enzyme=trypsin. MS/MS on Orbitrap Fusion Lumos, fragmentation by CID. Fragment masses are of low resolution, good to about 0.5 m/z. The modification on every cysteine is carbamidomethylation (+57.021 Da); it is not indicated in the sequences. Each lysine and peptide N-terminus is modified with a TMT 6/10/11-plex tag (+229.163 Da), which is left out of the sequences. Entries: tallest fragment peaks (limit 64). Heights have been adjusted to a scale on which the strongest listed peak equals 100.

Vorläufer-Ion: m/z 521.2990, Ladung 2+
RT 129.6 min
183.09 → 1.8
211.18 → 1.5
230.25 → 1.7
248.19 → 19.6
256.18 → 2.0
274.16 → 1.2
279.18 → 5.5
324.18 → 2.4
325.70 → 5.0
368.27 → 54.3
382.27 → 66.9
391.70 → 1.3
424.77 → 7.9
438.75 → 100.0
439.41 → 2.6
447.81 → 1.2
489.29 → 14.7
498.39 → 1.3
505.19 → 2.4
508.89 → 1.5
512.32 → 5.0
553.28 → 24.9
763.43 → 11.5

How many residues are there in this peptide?
The peptide has 7 residues.

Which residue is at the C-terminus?
F (phenylalanine).

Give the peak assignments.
{"279.18": "y2", "489.29": "y4", "553.28": "b3", "325.70": "b4 2+", "763.43": "b5", "382.27": "b5 2+", "438.75": "b6 2+", "512.32": "precursor-H2O 2+"}

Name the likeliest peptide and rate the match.
EGHPILF [probable]

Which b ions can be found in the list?
b3, b4, b5 and b6.